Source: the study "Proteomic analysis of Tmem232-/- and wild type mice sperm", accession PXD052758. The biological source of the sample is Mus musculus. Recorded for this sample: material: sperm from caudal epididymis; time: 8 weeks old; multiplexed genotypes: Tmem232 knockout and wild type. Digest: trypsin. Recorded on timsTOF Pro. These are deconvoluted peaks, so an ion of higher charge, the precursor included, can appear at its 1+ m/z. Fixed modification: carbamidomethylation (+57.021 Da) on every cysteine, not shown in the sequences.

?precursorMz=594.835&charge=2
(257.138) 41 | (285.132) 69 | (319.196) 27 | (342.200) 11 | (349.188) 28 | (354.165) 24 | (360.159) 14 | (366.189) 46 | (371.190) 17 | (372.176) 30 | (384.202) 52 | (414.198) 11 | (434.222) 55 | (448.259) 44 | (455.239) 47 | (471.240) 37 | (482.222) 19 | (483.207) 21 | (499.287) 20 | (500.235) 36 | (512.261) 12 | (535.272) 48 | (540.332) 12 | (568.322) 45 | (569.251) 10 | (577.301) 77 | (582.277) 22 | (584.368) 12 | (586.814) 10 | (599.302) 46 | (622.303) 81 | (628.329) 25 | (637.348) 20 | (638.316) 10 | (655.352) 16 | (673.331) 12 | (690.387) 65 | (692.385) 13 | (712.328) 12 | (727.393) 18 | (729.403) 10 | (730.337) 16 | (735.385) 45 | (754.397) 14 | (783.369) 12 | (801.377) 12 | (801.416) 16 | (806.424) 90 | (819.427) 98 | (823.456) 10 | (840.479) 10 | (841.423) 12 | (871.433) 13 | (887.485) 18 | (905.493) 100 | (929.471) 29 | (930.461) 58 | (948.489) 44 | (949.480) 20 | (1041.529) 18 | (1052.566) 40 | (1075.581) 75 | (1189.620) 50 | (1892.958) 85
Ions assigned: 349.188 -> y3 +MAK, 448.259 -> y4 +V, 577.301 -> y5 +E, 690.387 -> y6 +I, 819.427 -> y7 +E, 1075.581 -> y9 +KQ, 499.287 -> b4, 840.479 -> b7 +IEV, 801.416 -> y7-H2O, 929.471 -> y8-H2O, 930.461 -> y8-NH3, 823.456 -> b7-NH3, 342.200 -> int. IEV, 354.165 -> int. EIE-H2O, 360.159 -> int. EVM, 371.190 -> int. QEI, 372.176 -> int. EIE, 500.235 -> int. QEIE
Top candidate: LKQEIEVMAK [0.99]
Cleavages seen: 6 of 9
Protein: CAAX prenyl protease 1 homolog (Zmpste24, Q80W54)
Residues: 234-243
Organism: Mus musculus
Order not shown by the fragments: K2-Q3, M8-K10